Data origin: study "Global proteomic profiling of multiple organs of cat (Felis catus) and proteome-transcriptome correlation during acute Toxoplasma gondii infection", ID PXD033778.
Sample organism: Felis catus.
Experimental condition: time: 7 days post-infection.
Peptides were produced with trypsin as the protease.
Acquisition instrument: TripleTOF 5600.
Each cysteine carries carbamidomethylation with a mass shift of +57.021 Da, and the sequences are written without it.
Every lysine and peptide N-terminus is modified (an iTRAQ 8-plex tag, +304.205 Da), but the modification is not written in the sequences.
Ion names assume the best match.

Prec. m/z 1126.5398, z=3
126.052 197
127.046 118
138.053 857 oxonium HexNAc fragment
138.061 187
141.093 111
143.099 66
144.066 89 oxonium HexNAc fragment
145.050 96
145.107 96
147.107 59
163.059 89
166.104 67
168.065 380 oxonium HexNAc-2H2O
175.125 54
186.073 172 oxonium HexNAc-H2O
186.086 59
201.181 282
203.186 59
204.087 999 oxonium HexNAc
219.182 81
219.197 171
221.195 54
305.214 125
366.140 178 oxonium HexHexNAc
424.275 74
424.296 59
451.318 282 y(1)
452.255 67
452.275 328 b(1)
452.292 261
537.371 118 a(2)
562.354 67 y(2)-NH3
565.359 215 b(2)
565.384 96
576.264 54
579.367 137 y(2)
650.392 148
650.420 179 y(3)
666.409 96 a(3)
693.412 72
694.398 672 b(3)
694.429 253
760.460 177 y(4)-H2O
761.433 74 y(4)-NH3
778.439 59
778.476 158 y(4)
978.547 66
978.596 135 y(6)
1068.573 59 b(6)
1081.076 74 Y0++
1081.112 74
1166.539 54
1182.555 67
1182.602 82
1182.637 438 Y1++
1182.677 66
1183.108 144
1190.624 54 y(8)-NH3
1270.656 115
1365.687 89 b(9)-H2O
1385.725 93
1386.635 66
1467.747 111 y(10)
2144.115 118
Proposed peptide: FLEPYN(HexNAc2Hex5)DSIQAQK
Chance of being right: 90%
Other possibilities: none
Modifications: an N-glycan of composition HexNAc2Hex5 on N6 | Share of listed intensity explained: 60% | Source protein: Sodium/potassium-transporting ATPase subunit beta (ATP1B2, A0ABI8AA82) | Organism: Felis catus | Precursor neutral mass: 3376.598 Da